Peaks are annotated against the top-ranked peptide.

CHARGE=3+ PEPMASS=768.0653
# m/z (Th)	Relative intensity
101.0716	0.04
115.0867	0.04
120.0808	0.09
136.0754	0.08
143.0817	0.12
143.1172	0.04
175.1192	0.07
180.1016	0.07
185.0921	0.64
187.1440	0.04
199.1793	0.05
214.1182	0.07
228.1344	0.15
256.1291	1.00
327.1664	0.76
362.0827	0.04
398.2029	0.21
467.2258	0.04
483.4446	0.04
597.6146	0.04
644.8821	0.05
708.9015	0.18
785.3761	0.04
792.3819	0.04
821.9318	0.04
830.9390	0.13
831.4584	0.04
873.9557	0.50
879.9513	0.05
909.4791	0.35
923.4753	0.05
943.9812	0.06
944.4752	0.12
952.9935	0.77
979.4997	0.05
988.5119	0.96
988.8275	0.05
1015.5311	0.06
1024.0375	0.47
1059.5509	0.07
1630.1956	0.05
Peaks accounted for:
| m/z | ion |
|---|---|
| 101.0716 | imm Q |
| 115.0867 | int(AA-28) |
| 120.0808 | imm F |
| 143.0817 | int(AA) |
| 175.1192 | y1 |
| 185.0921 | b2 |
| 214.1182 | int(AAA) |
| 228.1344 | a3 |
| 256.1291 | b3 |
| 327.1664 | b4 |
| 398.2029 | b5 |
| 467.2258 | b6-18 |
| 708.9015 | y11^2 |
| 821.9318 | y13-17^2 |
| 873.9557 | y14^2 |
| 909.4791 | y15^2 |
| 943.9812 | y16-18^2 |
| 944.4752 | y16-17^2 |
| 952.9935 | y16^2 |
| 979.4997 | y17-18^2 |
| 988.5119 | y17^2 |
| 1024.0375 | y18^2 |
| 1059.5509 | y19^2 |
Call: (+42.01)-AAAAASASQDELNQLERVFLR
Reliability: 0.90
Modifications: acetylation on the N-terminus
Molecular formula: C98H160N30O34
Calculated monoisotopic mass: 2301.1713 Da
Explained intensity: 88%
Bonds covered: 8 of 20
Protein: Proteasome adapter and scaffold protein ECM29 (ECPAS, Q5VYK3)
Protein positions: 2-22
Organism: Homo sapiens
Neutral mass: 2301.174 Da

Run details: organism=Homo sapiens. Recorded for this sample: material: FFPE prostate tissue; extract: whole cell protein extract; method: super-SILAC spike-in, SAX fractionation, Q Exactive. Enzyme used for proteolysis: trypsin. Fragmentation = HCD.